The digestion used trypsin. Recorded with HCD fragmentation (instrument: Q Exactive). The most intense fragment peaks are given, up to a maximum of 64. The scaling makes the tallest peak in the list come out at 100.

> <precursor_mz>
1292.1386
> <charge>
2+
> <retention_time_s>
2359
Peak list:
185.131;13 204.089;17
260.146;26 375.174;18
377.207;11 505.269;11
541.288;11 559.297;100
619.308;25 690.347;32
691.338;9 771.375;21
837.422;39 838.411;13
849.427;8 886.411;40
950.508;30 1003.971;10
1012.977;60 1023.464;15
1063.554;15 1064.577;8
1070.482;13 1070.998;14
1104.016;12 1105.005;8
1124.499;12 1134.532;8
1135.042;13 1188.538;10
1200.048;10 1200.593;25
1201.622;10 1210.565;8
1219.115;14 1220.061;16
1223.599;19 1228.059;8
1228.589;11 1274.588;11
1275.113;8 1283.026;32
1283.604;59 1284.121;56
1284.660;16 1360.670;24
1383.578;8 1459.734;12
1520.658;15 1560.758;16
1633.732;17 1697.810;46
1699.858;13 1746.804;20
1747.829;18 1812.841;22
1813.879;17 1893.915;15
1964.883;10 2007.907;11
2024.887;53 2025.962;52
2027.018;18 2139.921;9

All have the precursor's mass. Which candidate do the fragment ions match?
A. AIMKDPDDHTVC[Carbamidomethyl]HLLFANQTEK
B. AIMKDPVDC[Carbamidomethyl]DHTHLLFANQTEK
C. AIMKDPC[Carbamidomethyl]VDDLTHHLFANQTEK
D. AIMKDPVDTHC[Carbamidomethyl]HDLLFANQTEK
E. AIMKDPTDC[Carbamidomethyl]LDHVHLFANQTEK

The answer is A. Count the b and y ions that match: 28 for A, 18 for B, 16 for C, 17 for D and 16 for E.

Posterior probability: 0.99
Marked peaks: b_2 185.131, y_3 377.207, y_4 505.269, b_5-H2O 541.288, b_5 559.297, y_5 619.308, y_6 690.347, b_7 771.375, y_7 837.422, y_14^2 849.427, b_8 886.411, y_8 950.508, y_17-H2O^2 1003.971, y_17^2 1012.977, b_9 1023.464, y_18^2 1070.482, b_19^2 1104.016, b_10 1124.499, y_19^2 1134.532, y_19^2+i 1135.042, y_20^2 1200.048, b_21-NH3^2 1210.565, precursor-NH3^2 1283.604, y_11 1360.670, b_12 1383.578, y_12 1459.734, b_13 1520.658, y_13 1560.758, b_14 1633.732, y_14 1697.810, b_15 1746.804, y_15 1812.841, b_16 1893.915, y_17-NH3 2007.907